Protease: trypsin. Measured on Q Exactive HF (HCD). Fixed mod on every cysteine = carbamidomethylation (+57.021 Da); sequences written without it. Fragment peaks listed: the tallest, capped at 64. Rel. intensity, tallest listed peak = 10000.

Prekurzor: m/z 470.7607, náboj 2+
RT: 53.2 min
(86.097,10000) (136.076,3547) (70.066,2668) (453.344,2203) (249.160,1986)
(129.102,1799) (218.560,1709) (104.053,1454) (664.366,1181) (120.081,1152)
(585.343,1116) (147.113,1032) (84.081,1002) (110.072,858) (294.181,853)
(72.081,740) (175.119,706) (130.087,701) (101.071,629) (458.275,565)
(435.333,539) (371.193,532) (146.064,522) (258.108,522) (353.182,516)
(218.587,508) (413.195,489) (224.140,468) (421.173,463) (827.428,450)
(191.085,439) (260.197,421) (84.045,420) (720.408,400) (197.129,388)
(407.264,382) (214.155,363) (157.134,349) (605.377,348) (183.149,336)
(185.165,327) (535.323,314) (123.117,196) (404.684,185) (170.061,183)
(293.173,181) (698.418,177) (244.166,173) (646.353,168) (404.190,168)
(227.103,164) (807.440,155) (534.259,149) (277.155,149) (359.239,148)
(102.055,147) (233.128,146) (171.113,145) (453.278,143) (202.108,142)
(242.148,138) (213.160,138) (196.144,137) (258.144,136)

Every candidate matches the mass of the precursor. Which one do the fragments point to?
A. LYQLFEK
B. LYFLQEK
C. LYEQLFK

Answer: C (LYEQLFK).

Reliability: secure, 99%
Fragment matches: immonium E-H2O at 84.045; immonium K-NH3 at 84.081; immonium L/I at 86.097; immonium Q at 101.071; immonium E at 102.055; immonium F at 120.081; y1-H2O at 129.102; y1-NH3 at 130.087; immonium Y at 136.076; y1 at 147.113; int(QL-CO) at 214.155; int(QL) at 242.148; a2 at 249.160; int(EQ) at 258.108; b2 at 277.155; y2 at 294.181; int(EQL-H2O) at 353.182; int(EQL) at 371.193; y3 at 407.264; int(YEQ) at 421.173; b4 at 534.259; y4 at 535.323; y5-H2O at 646.353; y5 at 664.366; y6 at 827.428